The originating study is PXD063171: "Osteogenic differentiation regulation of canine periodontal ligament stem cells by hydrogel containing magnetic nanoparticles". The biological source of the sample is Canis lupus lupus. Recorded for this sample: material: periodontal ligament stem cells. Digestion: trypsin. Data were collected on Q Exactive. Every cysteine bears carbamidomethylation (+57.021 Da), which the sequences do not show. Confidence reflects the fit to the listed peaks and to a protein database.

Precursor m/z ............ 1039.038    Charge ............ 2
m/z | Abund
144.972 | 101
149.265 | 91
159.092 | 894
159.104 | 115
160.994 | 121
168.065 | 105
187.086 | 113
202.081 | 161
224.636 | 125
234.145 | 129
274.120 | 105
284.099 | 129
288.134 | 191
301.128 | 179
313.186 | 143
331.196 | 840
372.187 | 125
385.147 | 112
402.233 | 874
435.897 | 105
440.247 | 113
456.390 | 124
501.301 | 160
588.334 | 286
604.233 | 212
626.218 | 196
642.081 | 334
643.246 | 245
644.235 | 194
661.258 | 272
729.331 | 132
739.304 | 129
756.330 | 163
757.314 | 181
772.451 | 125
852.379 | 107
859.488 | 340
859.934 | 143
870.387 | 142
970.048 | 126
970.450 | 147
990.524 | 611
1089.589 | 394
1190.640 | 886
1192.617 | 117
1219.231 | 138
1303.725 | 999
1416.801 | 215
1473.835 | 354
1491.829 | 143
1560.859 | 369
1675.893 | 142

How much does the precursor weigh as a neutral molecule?
2076.061 Da, i.e. (m/z − 1.00728) × 2.

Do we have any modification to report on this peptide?
No.

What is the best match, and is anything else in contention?
DTWNSGILTVMSALSVAPSK
Estimated probability: 99%

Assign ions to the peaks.
1303.725 = y13, 159.092 = imm(W), 1190.640 = y12, 402.233 = y4, 331.196 = y3, 990.524 = y10, 1089.589 = y11, 1560.859 = y16, 1473.835 = y15, 859.488 = y9, 588.334 = y6, 661.258 = b6, 643.246 = b6-H2O, 1416.801 = y14, 604.233 = b5, 644.235 = b6-NH3, 288.134 = internal TW, 757.314 = b7-NH3, 301.128 = internal WN, 756.330 = b7-H2O, 202.081 = internal NS, 501.301 = y5, 970.450 = b9-H2O, 313.186 = y3-H2O, 870.387 = b8-NH3, 234.145 = y2, 372.187 = internal NSGI, 772.451 = y8, 385.147 = b3-H2O